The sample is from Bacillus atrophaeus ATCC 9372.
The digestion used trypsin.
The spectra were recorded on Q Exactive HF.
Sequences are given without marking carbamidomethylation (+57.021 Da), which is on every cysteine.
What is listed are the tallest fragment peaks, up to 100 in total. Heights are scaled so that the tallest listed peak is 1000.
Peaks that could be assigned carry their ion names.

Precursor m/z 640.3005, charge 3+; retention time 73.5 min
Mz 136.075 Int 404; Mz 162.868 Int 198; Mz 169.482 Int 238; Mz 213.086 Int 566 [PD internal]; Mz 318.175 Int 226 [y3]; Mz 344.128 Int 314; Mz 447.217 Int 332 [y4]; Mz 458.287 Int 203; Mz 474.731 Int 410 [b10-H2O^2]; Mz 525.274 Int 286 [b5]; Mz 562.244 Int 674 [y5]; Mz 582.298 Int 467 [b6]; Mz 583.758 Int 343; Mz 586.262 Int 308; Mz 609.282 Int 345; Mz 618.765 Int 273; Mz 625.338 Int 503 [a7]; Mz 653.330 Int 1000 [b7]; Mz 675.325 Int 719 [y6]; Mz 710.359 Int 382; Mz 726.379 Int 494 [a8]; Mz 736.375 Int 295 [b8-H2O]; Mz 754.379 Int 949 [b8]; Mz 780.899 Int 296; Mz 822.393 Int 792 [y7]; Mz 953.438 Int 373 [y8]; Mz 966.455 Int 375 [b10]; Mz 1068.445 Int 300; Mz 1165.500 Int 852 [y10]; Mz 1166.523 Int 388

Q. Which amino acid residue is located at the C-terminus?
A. Lysine, symbol K.

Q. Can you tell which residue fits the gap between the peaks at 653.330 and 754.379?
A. It works out to 101.049, which fits threonine (T) (residue mass 101.048).

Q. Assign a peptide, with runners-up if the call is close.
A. ERAPAGATPDMFLDENGK
Estimated confidence: high
Close rivals: none close

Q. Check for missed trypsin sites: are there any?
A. After R2; 1 in total.

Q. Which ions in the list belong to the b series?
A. b5, b6, b7, b8 and b10.